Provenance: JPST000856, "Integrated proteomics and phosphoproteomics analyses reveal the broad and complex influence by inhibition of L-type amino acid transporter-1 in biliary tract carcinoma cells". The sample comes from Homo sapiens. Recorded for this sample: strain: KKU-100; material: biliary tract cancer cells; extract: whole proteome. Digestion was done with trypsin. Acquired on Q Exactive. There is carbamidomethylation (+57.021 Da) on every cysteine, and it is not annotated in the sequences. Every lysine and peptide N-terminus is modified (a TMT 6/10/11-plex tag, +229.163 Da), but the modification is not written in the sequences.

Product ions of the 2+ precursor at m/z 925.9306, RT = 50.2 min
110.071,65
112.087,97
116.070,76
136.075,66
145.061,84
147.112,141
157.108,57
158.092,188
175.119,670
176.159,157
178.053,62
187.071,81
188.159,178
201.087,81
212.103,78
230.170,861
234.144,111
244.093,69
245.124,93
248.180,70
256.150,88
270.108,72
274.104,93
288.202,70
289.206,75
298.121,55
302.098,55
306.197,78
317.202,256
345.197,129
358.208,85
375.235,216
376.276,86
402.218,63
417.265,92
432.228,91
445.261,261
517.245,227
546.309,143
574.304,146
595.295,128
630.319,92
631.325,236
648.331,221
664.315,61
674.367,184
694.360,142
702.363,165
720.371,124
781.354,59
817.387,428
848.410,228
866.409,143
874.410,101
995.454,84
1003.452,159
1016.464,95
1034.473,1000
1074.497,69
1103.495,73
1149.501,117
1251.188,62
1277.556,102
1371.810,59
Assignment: SQEGAN[Deamidated]GEAESGELSR (prob. 99%)
Molecular formula: C70[13C]4H120N21[15N]O33
Precursor error: -1.4 ppm
Intensity explained: 70%
Bond coverage: 12 of 15
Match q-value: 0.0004
Source protein: Rab GTPase-binding effector protein 2 (RABEP2, Q9H5N1)
Residues: 27-42
Protein's organism: Homo sapiens
Stretches of unproven order: S11-E13, L14-S15
Explained peaks: {"y10": 1034.473, "whole tag": 230.170, "y1": 175.119, "b6": 817.387, "b2": 445.261, "b1": 317.202, "b4": 631.325, "y8": 848.410, "y6": 648.331, "y3": 375.235, "y1-NH3": 158.092, "a5": 674.367, "b5": 702.363, "b8": 1003.452, "b3": 574.304, "a3": 546.309, "y11": 1149.501, "y13": 1277.556, "b7": 874.410, "R-NH3 immonium": 112.087, "y10-H2O": 1016.464, "y2-NH3": 245.124, "int ESG": 274.104, "y6-H2O": 630.319, "a2": 417.265, "y3-NH3": 358.208, "int SG": 145.061, "int EA": 201.087, "int EG": 187.071, "a1": 289.206, "b9": 1074.497, "int GAN[Deamidated]": 244.093, "y1-H2O": 157.108, "int N[Deamidated]GE": 302.098}